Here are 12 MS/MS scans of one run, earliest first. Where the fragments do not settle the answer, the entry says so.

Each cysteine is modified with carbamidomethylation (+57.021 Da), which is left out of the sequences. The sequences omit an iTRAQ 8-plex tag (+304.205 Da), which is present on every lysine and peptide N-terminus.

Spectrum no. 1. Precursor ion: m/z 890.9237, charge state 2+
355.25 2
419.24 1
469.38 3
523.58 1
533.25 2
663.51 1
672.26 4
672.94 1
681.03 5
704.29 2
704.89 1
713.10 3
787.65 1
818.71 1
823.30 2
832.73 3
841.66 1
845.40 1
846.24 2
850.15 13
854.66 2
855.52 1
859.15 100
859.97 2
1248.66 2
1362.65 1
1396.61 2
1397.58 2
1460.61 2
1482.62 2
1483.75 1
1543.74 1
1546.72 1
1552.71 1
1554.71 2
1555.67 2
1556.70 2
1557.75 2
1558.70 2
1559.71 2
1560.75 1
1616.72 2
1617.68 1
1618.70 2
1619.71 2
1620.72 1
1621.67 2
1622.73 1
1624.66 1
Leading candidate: unidentified

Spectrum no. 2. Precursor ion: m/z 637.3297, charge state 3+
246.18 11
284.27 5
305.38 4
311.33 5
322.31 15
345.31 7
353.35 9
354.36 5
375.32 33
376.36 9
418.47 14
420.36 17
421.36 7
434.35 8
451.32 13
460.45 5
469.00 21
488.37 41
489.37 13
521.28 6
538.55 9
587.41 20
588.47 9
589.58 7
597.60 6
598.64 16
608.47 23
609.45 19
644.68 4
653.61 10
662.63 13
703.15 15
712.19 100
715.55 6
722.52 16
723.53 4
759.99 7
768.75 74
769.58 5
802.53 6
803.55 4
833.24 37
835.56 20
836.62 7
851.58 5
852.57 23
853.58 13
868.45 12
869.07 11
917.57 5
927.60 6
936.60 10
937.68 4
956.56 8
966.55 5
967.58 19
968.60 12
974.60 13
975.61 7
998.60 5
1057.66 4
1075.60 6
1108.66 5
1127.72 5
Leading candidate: ESSNLTGDSQVLEAR (prob. 0.99)
Matched peaks:
246.18 11 y2
284.27 5 ?
305.38 4 ?
311.33 5 ?
322.31 15 ?
345.31 7 ?
353.35 9 ?
354.36 5 ?
375.32 33 y3
376.36 9 y3 13C
418.47 14 b5++
420.36 17 ?
421.36 7 ?
434.35 8 b1
451.32 13 ?
460.45 5 ?
469.00 21 b6++
488.37 41 y4
489.37 13 y4 13C
521.28 6 b2
538.55 9 y10++
587.41 20 y5
588.47 9 y5 13C
589.58 7 ?
597.60 6 ?
598.64 16 b9++
608.47 23 b3
609.45 19 ?
644.68 4 ?
653.61 10 b10-H2O++
662.63 13 b10++
703.15 15 b11-H2O++
712.19 100 b11++
715.55 6 y6
722.52 16 b4
723.53 4 b4 13C
759.99 7 ?
768.75 74 b12++
769.58 5 ?
802.53 6 y7
803.55 4 ?
833.24 37 b13++
835.56 20 b5
836.62 7 b5 13C
851.58 5 ?
852.57 23 ?
853.58 13 ?
868.45 12 b14++
869.07 11 ?
917.57 5 y8
927.60 6 ?
936.60 10 b6
937.68 4 b6 13C
956.56 8 y9-H2O
966.55 5 ?
967.58 19 ?
968.60 12 ?
974.60 13 y9
975.61 7 ?
998.60 5 ?
1057.66 4 y10-H2O
1075.60 6 y10
1108.66 5 b8
1127.72 5 ?

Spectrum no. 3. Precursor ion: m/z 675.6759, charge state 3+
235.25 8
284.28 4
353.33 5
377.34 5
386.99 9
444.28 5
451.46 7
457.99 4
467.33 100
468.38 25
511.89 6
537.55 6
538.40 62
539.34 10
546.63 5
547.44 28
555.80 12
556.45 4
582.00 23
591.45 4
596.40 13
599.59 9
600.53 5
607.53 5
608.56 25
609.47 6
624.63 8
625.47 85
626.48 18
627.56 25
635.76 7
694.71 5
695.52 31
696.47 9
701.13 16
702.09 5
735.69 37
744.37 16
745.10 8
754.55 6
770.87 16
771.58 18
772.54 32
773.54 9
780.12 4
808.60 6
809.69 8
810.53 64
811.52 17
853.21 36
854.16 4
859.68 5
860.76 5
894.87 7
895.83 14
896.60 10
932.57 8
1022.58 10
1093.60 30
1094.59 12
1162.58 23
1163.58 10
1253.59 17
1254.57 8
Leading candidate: unidentified

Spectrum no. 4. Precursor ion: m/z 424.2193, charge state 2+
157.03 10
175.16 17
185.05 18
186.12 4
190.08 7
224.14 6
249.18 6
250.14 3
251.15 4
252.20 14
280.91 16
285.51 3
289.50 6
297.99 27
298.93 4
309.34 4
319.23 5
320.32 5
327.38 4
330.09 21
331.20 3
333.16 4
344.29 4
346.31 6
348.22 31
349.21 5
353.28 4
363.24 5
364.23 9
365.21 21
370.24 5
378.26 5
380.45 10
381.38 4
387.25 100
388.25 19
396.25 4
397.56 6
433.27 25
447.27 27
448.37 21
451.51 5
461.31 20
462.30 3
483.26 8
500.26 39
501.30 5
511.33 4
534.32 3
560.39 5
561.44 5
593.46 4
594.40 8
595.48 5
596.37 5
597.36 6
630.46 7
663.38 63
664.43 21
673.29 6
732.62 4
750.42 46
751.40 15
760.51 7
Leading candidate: not identified

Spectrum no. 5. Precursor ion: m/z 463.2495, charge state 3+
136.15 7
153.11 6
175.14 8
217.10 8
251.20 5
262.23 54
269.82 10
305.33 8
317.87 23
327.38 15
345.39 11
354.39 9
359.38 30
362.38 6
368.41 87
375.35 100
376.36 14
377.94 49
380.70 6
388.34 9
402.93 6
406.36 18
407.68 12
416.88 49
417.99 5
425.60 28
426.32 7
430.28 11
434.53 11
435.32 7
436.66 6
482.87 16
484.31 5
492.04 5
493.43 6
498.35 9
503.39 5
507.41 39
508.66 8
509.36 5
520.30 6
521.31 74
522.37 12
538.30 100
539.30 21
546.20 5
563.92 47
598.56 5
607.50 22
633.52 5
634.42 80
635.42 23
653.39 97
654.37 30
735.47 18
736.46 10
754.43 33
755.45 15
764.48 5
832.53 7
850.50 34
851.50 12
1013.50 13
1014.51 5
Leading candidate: TDLTDYLSR (prob. 0.99)
Matched peaks:
136.15 7 Imm-Y
153.11 6 ?
175.14 8 y1
217.10 8 ?
251.20 5 ?
262.23 54 y2
269.82 10 y4++
305.33 8 ?
317.87 23 b3++
327.38 15 y5++
345.39 11 ?
354.39 9 ?
359.38 30 b4-H2O++
362.38 6 ?
368.41 87 b4++
375.35 100 y3
376.36 14 y3 13C
377.94 49 y6++
380.70 6 ?
388.34 9 ?
402.93 6 ?
406.36 18 b1
407.68 12 ?
416.88 49 b5-H2O++
417.99 5 ?
425.60 28 ?
426.32 7 ?
430.28 11 ?
434.53 11 y7++
435.32 7 ?
436.66 6 ?
482.87 16 y8-H2O++
484.31 5 ?
492.04 5 y8++
493.43 6 a2
498.35 9 b6-H2O++
503.39 5 b2-H2O
507.41 39 b6++
508.66 8 ?
509.36 5 ?
520.30 6 y4-H2O
521.31 74 b2
522.37 12 b2 13C
538.30 100 y4
539.30 21 y4 13C
546.20 5 ?
563.92 47 b7++
598.56 5 ?
607.50 22 b8++
633.52 5 ?
634.42 80 b3
635.42 23 b3 13C
653.39 97 y5
654.37 30 y5 13C
735.47 18 b4
736.46 10 b4 13C
754.43 33 y6
755.45 15 y6 13C
764.48 5 ?
832.53 7 b5-H2O
850.50 34 b5
851.50 12 b5 13C
1013.50 13 b6
1014.51 5 b6 13C

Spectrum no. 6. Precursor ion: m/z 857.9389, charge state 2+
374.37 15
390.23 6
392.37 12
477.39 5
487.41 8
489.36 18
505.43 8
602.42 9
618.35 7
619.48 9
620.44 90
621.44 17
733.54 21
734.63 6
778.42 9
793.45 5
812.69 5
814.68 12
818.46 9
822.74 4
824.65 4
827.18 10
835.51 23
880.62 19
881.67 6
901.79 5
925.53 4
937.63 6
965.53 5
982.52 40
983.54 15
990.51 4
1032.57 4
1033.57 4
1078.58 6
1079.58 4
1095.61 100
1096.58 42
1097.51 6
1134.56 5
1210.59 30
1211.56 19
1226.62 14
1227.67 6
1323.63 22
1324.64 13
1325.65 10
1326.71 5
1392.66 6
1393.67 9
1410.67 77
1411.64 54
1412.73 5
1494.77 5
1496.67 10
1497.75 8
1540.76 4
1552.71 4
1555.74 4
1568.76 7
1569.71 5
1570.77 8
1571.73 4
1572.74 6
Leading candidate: SLDLFGCEVTNR (prob. 0.99)
Matched peaks:
374.37 15 ?
390.23 6 y3
392.37 12 b1
477.39 5 a2
487.41 8 b2-H2O
489.36 18 y4
505.43 8 b2
602.42 9 b3-H2O
618.35 7 y5
619.48 9 ?
620.44 90 b3
621.44 17 b3 13C
733.54 21 b4
734.63 6 b4 13C
778.42 9 y6
793.45 5 ?
812.69 5 ?
814.68 12 ?
818.46 9 y7-NH3
822.74 4 ?
824.65 4 ?
827.18 10 ?
835.51 23 y7
880.62 19 b5
881.67 6 b5 13C
901.79 5 ?
925.53 4 ?
937.63 6 b6
965.53 5 y8-NH3
982.52 40 y8
983.54 15 y8 13C
990.51 4 ?
1032.57 4 ?
1033.57 4 ?
1078.58 6 y9-NH3
1079.58 4 ?
1095.61 100 y9
1096.58 42 y9 13C
1097.51 6 ?
1134.56 5 ?
1210.59 30 y10
1211.56 19 y10 13C
1226.62 14 b8
1227.67 6 b8 13C
1323.63 22 y11
1324.64 13 y11 13C
1325.65 10 ?
1326.71 5 ?
1392.66 6 ?
1393.67 9 ?
1410.67 77 ?
1411.64 54 ?
1412.73 5 ?
1494.77 5 ?
1496.67 10 ?
1497.75 8 ?
1540.76 4 b11
1552.71 4 ?
1555.74 4 ?
1568.76 7 ?
1569.71 5 ?
1570.77 8 ?
1571.73 4 ?
1572.74 6 ?

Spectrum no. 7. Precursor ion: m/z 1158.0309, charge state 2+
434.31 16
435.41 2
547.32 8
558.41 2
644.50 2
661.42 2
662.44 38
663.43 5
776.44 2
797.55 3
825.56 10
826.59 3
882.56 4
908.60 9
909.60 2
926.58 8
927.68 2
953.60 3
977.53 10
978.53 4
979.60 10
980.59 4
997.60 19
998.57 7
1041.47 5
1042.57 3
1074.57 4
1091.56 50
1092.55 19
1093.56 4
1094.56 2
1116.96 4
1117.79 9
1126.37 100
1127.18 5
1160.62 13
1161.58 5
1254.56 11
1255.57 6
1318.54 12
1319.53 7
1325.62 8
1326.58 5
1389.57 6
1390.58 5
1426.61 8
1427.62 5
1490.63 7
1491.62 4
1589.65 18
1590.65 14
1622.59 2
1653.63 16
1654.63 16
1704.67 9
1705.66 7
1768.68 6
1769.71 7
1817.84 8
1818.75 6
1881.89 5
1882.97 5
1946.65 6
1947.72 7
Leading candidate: unknown

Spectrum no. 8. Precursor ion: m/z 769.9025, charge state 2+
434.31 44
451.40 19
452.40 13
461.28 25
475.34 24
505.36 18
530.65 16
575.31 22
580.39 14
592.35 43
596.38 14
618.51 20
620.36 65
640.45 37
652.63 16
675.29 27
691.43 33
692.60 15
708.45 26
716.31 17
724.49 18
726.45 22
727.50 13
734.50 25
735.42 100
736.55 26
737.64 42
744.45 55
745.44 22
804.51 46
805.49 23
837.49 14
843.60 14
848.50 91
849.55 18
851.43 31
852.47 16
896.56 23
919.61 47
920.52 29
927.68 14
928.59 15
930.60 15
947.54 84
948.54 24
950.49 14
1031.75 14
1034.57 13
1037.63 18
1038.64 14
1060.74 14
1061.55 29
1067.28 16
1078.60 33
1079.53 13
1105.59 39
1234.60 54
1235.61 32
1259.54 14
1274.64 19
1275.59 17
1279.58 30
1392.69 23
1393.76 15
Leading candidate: no peptide assigned

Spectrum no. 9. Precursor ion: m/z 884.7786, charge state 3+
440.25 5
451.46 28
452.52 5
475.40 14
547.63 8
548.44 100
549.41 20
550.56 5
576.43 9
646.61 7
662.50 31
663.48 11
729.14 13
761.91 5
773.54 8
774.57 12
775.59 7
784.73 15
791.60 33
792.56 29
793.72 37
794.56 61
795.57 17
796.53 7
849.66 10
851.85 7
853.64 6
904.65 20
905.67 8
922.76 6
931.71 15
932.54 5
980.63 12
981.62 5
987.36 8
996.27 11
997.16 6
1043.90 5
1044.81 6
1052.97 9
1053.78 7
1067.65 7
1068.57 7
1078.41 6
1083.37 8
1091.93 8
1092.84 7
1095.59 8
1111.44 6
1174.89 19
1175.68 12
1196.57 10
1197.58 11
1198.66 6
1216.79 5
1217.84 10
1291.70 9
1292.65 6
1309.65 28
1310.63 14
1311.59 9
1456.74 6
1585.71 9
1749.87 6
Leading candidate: not identified

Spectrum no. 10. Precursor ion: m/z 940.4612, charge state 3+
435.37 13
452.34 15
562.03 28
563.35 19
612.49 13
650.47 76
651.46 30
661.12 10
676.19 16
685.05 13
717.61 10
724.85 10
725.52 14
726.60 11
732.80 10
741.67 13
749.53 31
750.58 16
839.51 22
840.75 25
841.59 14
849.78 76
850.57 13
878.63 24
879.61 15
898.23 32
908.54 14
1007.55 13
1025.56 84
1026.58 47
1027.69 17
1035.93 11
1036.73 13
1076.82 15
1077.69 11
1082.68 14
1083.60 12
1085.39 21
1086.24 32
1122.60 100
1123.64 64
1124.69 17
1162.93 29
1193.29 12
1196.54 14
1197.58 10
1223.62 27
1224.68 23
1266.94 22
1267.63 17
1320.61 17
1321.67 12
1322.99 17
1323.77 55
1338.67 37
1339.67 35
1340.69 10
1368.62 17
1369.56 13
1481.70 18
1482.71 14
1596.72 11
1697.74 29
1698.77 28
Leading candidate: M[Oxidation]CINSVGNGDIDTPFEVSQFLR (prob. 0.99)
Matched peaks:
435.37 13 y3
452.34 15 b1
562.03 28 y9++
563.35 19 y4
612.49 13 y10++ or b2
650.47 76 y5
651.46 30 y5 13C
661.12 10 ?
676.19 16 ?
685.05 13 ?
717.61 10 ?
724.85 10 ?
725.52 14 b3
726.60 11 ?
732.80 10 ?
741.67 13 b11++
749.53 31 y6
750.58 16 y6 13C
839.51 22 b4
840.75 25 ?
841.59 14 ?
849.78 76 b13++
850.57 13 ?
878.63 24 y7
879.61 15 y7 13C
898.23 32 y16++ or b14++
908.54 14 b5-H2O
1007.55 13 b6-H2O or y8-H2O
1025.56 84 y8 or b6
1026.58 47 ?
1027.69 17 ?
1035.93 11 b16++
1036.73 13 ?
1076.82 15 ?
1077.69 11 ?
1082.68 14 b7
1083.60 12 b7 13C
1085.39 21 b17++
1086.24 32 ?
1122.60 100 y9
1123.64 64 y9 13C
1124.69 17 ?
1162.93 29 ?
1193.29 12 b19++
1196.54 14 b8
1197.58 10 b8 13C
1223.62 27 y10
1224.68 23 y10 13C
1266.94 22 b20++
1267.63 17 ?
1320.61 17 ?
1321.67 12 ?
1322.99 17 ?
1323.77 55 ?
1338.67 37 y11
1339.67 35 y11 13C
1340.69 10 ?
1368.62 17 b10
1369.56 13 b10 13C
1481.70 18 b11
1482.71 14 b11 13C
1596.72 11 b12
1697.74 29 b13
1698.77 28 b13 13C

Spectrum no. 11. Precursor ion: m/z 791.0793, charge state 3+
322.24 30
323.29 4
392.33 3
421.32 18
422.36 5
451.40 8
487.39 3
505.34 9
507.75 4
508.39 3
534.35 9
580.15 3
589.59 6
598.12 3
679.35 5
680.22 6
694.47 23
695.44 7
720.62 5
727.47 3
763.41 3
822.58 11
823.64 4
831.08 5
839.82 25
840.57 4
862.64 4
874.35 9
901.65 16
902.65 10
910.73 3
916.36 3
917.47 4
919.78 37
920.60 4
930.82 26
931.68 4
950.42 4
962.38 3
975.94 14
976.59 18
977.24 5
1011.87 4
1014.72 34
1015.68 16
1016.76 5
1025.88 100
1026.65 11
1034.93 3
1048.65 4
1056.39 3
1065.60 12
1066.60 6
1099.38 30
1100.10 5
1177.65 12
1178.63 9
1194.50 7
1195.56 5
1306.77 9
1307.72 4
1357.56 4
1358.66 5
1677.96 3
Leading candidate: SLPADILYEDQQCLVFR (prob. 0.99)
Matched peaks:
322.24 30 y2
323.29 4 ?
392.33 3 b1
421.32 18 y3
422.36 5 y3 13C
451.40 8 b6++
487.39 3 b2-H2O
505.34 9 b2
507.75 4 ?
508.39 3 ?
534.35 9 y4
580.15 3 ?
589.59 6 ?
598.12 3 y9++
679.35 5 y10++
680.22 6 ?
694.47 23 y5
695.44 7 y5 13C
720.62 5 ?
727.47 3 ?
763.41 3 ?
822.58 11 y6
823.64 4 y6 13C
831.08 5 ?
839.82 25 b12++
840.57 4 ?
862.64 4 ?
874.35 9 ?
901.65 16 b6
902.65 10 b6 13C
910.73 3 ?
916.36 3 ?
917.47 4 ?
919.78 37 b13++
920.60 4 ?
930.82 26 ?
931.68 4 ?
950.42 4 y7
962.38 3 ?
975.94 14 b14++
976.59 18 ?
977.24 5 ?
1011.87 4 ?
1014.72 34 b7
1015.68 16 b7 13C
1016.76 5 ?
1025.88 100 b15++
1026.65 11 ?
1034.93 3 ?
1048.65 4 ?
1056.39 3 ?
1065.60 12 y8
1066.60 6 y8 13C
1099.38 30 b16++
1100.10 5 ?
1177.65 12 b8
1178.63 9 b8 13C
1194.50 7 y9
1195.56 5 y9 13C
1306.77 9 b9
1307.72 4 b9 13C
1357.56 4 y10
1358.66 5 ?
1677.96 3 b12

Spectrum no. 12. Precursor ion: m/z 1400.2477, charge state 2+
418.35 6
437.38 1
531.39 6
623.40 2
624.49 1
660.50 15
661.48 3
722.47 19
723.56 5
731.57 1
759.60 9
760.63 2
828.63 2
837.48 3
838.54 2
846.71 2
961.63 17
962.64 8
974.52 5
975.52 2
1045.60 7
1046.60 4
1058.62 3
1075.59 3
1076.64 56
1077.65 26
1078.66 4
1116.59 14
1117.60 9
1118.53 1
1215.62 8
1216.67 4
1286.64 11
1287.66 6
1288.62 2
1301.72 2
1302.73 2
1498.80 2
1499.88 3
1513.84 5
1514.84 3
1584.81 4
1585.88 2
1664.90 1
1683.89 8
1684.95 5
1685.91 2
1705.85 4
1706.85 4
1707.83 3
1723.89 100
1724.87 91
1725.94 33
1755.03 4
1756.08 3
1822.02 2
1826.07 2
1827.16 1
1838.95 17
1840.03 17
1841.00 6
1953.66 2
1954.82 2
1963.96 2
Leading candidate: LLEVSDDPQVLAVAAHDVGEYVR (prob. 0.99)
Matched peaks:
418.35 6 b1
437.38 1 y3
531.39 6 b2
623.40 2 y5
624.49 1 ?
660.50 15 b3
661.48 3 b3 13C
722.47 19 y6
723.56 5 y6 13C
731.57 1 a4
759.60 9 b4
760.63 2 b4 13C
828.63 2 b5-H2O
837.48 3 y7
838.54 2 y7 13C
846.71 2 ?
961.63 17 b6
962.64 8 b6 13C
974.52 5 y8
975.52 2 y8 13C
1045.60 7 y9
1046.60 4 y9 13C
1058.62 3 b7-H2O
1075.59 3 ?
1076.64 56 b7
1077.65 26 b7 13C
1078.66 4 ?
1116.59 14 y10
1117.60 9 y10 13C
1118.53 1 ?
1215.62 8 y11
1216.67 4 y11 13C
1286.64 11 y12
1287.66 6 y12 13C
1288.62 2 ?
1301.72 2 b9
1302.73 2 b9 13C
1498.80 2 y14
1499.88 3 ?
1513.84 5 b11
1514.84 3 b11 13C
1584.81 4 b12
1585.88 2 b12 13C
1664.90 1 ?
1683.89 8 b13
1684.95 5 b13 13C
1685.91 2 ?
1705.85 4 ?
1706.85 4 ?
1707.83 3 ?
1723.89 100 y16
1724.87 91 y16 13C
1725.94 33 ?
1755.03 4 b14
1756.08 3 b14 13C
1822.02 2 ?
1826.07 2 b15
1827.16 1 b15 13C
1838.95 17 y17
1840.03 17 y17 13C
1841.00 6 ?
1953.66 2 ?
1954.82 2 ?
1963.96 2 ?

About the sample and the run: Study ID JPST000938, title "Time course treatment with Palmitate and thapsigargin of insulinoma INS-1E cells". Material from Rattus rattus was analysed. Experimental condition: material: INS-1E insulinoma cells; strain: INS-1E. Protease used: trypsin. Instrument and fragmentation method: LTQ Orbitrap Velos, CID. Fragment masses are of low resolution, good to about 0.5 m/z.